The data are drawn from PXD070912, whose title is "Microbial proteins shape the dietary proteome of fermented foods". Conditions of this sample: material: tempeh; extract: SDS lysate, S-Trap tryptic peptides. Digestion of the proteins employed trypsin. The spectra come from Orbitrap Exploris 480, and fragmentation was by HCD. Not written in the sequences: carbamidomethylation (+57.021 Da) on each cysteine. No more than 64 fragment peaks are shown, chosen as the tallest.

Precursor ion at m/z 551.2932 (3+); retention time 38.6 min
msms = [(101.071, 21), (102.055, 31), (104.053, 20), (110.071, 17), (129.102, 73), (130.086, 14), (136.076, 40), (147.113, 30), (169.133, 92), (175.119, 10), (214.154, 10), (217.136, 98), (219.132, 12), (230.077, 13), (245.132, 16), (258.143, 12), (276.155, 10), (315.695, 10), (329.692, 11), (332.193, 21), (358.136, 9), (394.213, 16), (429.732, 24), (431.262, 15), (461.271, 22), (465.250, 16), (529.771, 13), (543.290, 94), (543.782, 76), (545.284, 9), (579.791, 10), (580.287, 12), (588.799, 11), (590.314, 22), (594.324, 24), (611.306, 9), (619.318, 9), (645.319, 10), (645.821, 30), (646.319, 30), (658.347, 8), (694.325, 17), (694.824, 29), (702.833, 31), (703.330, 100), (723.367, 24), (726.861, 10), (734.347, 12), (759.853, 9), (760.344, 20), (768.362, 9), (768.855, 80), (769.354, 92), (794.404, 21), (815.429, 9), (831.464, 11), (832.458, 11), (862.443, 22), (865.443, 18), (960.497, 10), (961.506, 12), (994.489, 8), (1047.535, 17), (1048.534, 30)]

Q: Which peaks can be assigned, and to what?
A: y1 147.113, y3 332.193, y4 431.262, y5 594.324, y6 723.367, y7 794.404, y8 865.443, y9 994.489, y13^2 726.861, b6^2 329.692, b7^2 394.213, b8^2 429.732, b9^2 465.250, b10^2 529.771, b11^2 611.306, y1-H2O 129.102, y1-NH3 130.086, y2-NH3 258.143, prec-H2O^3 545.284, immonium Q 101.071, immonium E 102.055, immonium H 110.071, immonium Y 136.076

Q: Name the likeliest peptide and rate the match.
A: AKHHLAEAAEYVGQK
Assignment confidence: 99%
Close rivals: nothing close

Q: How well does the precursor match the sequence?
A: Compared with the calculated m/z (551.2899), the error amounts to +6.0 ppm.